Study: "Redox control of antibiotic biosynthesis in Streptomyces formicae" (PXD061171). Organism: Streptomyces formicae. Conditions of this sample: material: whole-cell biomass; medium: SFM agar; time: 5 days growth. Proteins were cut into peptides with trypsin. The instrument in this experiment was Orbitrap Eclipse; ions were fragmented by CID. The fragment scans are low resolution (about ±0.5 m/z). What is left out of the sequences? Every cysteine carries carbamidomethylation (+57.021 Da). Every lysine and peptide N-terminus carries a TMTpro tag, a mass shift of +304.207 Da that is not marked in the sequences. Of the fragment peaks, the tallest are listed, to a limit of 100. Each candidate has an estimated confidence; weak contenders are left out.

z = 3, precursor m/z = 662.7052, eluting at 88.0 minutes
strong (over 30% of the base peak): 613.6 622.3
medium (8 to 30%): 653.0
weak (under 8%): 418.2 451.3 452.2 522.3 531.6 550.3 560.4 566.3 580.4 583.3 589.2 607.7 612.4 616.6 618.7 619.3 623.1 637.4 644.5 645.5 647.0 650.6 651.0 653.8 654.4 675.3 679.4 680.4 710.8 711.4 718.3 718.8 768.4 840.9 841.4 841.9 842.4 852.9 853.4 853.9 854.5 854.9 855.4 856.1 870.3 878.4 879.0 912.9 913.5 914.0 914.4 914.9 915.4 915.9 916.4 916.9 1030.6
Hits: {"FHPRCPHALDK": "90%"}
Mods: only the fixed ones
Calculated mass: 1985.0915 Da
Cleavages seen: 4 of 10
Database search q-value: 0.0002
Source protein: ABC transporter ATP-binding protein (J4032_14750, A0ABY3WJ44)
Residues whose order the peaks leave open: F1-R4, C5-A8
Interpreted peaks:
451.3: y1
452.2: y1+i
566.3: y2
654.4: b8^2
679.4: y3
680.4: y3+i
842.4: b4